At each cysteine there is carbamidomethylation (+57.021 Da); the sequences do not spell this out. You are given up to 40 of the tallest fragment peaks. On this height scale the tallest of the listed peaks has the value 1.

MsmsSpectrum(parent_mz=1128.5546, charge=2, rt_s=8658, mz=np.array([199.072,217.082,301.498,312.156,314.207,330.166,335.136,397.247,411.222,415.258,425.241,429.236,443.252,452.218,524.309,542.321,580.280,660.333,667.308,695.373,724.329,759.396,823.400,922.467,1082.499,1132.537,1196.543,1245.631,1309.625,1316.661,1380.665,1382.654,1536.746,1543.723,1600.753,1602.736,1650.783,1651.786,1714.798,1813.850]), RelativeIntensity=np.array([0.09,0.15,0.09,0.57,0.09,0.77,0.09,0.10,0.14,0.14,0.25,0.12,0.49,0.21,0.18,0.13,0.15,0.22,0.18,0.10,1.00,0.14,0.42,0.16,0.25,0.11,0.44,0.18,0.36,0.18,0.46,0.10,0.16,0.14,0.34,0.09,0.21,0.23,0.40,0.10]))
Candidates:
#1 ESILVNGYALNCVVGSQGM[Oxidation]TK - 99%
Mods: oxidation on M19
Molecular formula: C95H158N26O33S2
Theoretical neutral mass: 2255.0926 Da
Mass error: +0.9 ppm
Intensity explained: 93%
Cleavages seen: 16 of 20
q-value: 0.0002
Neutral mass: 2255.095 Da
Order taken from the database: E1-S2, G18-K21
Peak annotations:
b(2)-18	199.072
b(2)	217.082
b(3)-18	312.156
int. SIL	314.207
b(3)	330.166
int. NGY	335.136
a(4)	415.258
b(4)-18	425.241
b(4)	443.252
y(4)	452.218
b(5)-18	524.309
b(5)	542.321
y(5)	580.280
y(7)-64	660.333
y(6)	667.308
b(7)-18	695.373
y(7)	724.329
y(8)-64	759.396
y(8)	823.400
y(9)	922.467
y(10)	1082.499
y(11)-64	1132.537
y(11)	1196.543
y(12)-64	1245.631
y(12)	1309.625
y(13)-64	1316.661
y(13)	1380.665
y(15)-64	1536.746
y(14)	1543.723
y(15)	1600.753
y(16)-64	1650.783
y(16)-64 isotope	1651.786
y(16)	1714.798
y(17)	1813.850

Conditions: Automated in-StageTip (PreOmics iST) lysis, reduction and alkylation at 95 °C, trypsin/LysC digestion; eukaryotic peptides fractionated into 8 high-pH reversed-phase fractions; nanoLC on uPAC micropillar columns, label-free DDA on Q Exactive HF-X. Proteins were cut into peptides with trypsin. Ion dissociation was performed by HCD.